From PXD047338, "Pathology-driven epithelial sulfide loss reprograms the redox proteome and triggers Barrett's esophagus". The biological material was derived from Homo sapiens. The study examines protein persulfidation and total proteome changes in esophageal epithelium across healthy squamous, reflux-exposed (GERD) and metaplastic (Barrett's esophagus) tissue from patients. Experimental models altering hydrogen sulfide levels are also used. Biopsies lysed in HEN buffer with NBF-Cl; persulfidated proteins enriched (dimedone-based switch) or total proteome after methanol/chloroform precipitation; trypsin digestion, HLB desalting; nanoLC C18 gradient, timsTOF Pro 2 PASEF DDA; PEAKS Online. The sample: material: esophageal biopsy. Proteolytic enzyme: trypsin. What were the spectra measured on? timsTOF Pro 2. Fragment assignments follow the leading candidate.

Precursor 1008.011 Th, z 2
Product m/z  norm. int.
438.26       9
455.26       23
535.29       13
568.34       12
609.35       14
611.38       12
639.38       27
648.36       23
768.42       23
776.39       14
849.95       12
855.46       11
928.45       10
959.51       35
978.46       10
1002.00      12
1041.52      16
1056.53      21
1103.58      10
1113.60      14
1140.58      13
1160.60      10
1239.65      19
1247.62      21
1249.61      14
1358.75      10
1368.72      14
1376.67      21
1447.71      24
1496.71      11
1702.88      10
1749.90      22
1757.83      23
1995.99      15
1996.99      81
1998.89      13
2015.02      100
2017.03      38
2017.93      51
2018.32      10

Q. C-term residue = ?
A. The residue is lysine (K).

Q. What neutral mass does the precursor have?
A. It is 2014.007 Da, since (m/z − 1.00728) × 2 gives that value.

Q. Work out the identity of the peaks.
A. 535.29: y4; 648.36: y5; 959.51: y8; 1103.58: y10; 1160.60: y11; 1247.62: y12; 1376.67: y13; 1447.71: y14; 1702.88: y17; 455.26: b5; 568.34: b6; 639.38: b7; 768.42: b8; 855.46: b9; 1056.53: b12

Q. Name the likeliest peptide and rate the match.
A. ALQAALAESGGSPDVLQM(+15.99)LK 90%

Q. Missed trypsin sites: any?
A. None were missed.

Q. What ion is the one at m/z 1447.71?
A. The peak at m/z 1447.71 comes from y14, that is, the last 14 residues (AESGGSPDVLQMLK), charge 1+.

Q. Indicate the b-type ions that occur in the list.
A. b5, b6, b7, b8, b9 and b12.

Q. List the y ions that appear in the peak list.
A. y4, y5, y8, y10, y11, y12, y13, y14 and y17.